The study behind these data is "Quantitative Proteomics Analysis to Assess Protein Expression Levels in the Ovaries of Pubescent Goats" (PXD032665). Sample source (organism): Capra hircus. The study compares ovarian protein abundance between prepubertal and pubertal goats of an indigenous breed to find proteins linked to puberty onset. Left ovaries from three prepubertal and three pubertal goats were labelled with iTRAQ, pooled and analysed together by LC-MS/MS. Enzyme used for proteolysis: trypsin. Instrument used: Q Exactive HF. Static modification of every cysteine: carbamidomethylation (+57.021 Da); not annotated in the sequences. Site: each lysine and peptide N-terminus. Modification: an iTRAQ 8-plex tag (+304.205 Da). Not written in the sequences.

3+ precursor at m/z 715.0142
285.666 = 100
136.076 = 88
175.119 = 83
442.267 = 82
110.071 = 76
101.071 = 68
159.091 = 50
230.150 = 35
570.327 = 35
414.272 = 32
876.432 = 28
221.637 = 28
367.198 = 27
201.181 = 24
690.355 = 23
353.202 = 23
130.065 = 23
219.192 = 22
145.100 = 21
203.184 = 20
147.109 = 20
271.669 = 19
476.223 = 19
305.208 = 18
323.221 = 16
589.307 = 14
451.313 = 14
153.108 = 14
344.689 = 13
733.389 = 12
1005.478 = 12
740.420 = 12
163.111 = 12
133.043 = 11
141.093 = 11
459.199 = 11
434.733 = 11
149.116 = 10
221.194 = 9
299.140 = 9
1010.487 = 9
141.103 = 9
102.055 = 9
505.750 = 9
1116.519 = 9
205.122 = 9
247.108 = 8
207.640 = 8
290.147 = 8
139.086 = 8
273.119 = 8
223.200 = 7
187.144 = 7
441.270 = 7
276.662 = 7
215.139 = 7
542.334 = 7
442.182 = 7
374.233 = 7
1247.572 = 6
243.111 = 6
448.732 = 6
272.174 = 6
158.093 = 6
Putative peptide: HQYYNQEWTLWDR
Estimated probability: 0.99
Formula: C92[13C]7H135N26[15N]O27
Calculated monoisotopic mass: 2142.0226 Da
Share of listed intensity explained: 66%
Protein: Ubiquitin-like modifier-activating enzyme 1 (UBA1, A0A452FHX6)
Protein positions: 1053-1065
Precursor neutral mass: 2142.021 Da
Residues the ladder does not order: none
Ion assignments:
101.07: imm(Q)
102.06: imm(E)
110.07: imm(H)
136.08: imm(Y)
158.09: y1-NH3
159.09: imm(W)
175.12: y1
187.14: internal-TL-CO
215.14: internal-TL
221.64: b1++
273.12: y2-NH3
276.66: b2-H2O++
285.67: b2++
290.15: y2
367.20: b3++
414.27: a1
442.27: b1
448.73: b4++
459.20: y3-NH3
476.22: y3
505.75: b5++
542.33: a2
570.33: b2
589.31: y4
690.36: y5
733.39: b3
876.43: y6
1005.48: y7
1010.49: b5
1116.52: y8-NH3
1247.57: y9